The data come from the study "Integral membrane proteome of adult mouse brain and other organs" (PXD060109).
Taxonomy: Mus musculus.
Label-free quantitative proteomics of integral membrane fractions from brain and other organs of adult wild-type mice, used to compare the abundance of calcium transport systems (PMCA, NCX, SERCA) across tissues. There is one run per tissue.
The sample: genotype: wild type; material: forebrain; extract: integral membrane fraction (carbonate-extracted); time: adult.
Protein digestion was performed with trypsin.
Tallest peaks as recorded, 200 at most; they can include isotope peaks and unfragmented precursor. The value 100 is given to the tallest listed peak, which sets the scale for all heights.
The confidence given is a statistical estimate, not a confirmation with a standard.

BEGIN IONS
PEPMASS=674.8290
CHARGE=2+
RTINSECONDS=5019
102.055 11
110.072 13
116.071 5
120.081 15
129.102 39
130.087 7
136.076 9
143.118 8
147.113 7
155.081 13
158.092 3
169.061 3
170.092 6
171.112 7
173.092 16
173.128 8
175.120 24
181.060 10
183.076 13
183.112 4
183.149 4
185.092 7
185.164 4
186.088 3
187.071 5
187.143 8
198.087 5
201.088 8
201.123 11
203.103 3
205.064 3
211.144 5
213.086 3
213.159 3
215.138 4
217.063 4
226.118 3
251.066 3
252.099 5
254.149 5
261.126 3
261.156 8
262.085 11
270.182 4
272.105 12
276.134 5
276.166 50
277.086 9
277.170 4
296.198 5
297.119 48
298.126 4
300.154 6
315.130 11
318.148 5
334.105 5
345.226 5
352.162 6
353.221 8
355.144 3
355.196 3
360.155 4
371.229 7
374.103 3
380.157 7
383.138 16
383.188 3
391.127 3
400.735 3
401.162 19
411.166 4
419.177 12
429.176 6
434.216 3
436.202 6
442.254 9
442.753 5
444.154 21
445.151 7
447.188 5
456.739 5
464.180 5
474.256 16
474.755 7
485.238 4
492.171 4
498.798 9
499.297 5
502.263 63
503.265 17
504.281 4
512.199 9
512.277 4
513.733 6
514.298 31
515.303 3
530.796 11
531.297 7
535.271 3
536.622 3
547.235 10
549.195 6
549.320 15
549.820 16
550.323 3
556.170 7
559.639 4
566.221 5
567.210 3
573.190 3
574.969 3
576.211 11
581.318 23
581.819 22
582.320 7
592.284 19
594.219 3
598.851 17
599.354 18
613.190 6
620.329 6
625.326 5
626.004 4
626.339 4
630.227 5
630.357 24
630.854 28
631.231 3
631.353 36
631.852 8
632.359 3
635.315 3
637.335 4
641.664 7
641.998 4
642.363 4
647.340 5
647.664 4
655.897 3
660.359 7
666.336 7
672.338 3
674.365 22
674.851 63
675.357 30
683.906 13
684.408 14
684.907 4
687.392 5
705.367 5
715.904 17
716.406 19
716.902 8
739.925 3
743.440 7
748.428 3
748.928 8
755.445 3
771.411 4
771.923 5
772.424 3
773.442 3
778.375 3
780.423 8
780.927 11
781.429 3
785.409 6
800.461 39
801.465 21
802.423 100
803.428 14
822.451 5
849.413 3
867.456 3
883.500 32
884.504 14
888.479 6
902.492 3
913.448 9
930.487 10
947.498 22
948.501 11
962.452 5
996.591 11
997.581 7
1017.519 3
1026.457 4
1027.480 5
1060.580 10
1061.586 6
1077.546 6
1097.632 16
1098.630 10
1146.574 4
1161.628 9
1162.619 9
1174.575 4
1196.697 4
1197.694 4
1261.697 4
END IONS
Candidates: {"C[+39.9949]KFQPLGTVC[+57.0215]R": "fair"}
Neutral mass: 1347.643 Da
Peak assignments: y1 +R at 175.120; y3 +VC[+57.0215] at 434.216; y4 +T at 535.271; y5 +G at 592.284; y6 +L at 705.367; y7 +P at 802.423; y8 +Q at 930.487; y9 +F at 1077.546; b2 +C[+39.9949]K at 272.105; b3 +F at 419.177; b4 +Q at 547.235; y1-NH3 at 158.092; y7-NH3 at 785.409; y8-NH3 at 913.448; y8-H2O^2 at 456.739; b3-H2O at 401.162; imm(F) at 120.081; y7 M+1 at 803.428